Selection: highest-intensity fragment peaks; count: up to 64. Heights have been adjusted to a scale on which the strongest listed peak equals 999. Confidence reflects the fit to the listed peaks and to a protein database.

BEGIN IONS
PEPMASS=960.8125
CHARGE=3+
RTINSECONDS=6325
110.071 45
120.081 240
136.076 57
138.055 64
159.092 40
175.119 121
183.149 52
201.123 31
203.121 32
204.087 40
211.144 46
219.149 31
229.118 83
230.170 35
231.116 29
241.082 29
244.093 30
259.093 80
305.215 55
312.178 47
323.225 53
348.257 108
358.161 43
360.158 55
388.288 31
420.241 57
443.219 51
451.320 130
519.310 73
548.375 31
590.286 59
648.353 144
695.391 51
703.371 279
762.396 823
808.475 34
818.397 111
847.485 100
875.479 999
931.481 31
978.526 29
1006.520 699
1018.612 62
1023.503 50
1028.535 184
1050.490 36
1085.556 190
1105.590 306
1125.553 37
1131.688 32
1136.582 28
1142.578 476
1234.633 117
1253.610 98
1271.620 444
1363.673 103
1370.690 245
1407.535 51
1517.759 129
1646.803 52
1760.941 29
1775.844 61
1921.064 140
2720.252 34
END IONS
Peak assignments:
  110.071 immonium H
  120.081 immonium F
  175.119 y1
  183.149 internal-PL-28
  201.123 internal-VE-28
  203.121 internal-MV-28
  211.144 internal-PL
  229.118 internal-VE
  231.116 internal-MV
  241.082 internal-EE-18
  244.093 internal-EN
  259.093 internal-EE
  305.215 cleaved tag
  312.178 y2
  358.161 internal-VEE
  360.158 internal-MVE
  420.241 b1
  443.219 y3
  519.310 b2
  590.286 y4
  648.353 b3
  703.371 y5
  762.396 b4
  818.397 y6
  847.485 a5
  875.479 b5
  931.481 y7
  978.526 a6
  1006.520 b6
  1028.535 y8
  1085.556 y9
  1105.590 b7
  1125.553 y10-17
  1142.578 y10
  1234.633 b8
  1253.610 y11-18
  1271.620 y11
  1363.673 b9
  1370.690 y12
  1517.759 y13
  1646.803 y14
  1775.844 y15
Peptide candidates: {"[+304.2071]-DVENIMVEEFVEGGPLDLFMHR": "99%"}
Modified residues: a TMTpro tag on the N-terminus | Elemental formula: C122[13C]7H199N29[15N]2O39S2 | Precursor mass error: -0.1 ppm | Backbone bonds with an ion: 21 of 21 | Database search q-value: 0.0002 | Taxon: Rattus norvegicus | Observed mass: 2879.416 Da | Order not shown by the fragments: none

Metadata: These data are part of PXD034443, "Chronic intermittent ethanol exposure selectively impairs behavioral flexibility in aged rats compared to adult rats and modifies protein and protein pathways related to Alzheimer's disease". Sample origin: Rattus norvegicus. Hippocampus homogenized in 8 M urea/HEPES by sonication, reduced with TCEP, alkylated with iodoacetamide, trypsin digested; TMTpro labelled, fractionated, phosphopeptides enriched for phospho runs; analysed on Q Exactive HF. The sample: material: hippocampus; time: aged (70 weeks old at start); tmt mix: ethanol gavage and water gavage rats; fraction: 21. The digesting enzyme was trypsin. Instrument used: Q Exactive HF.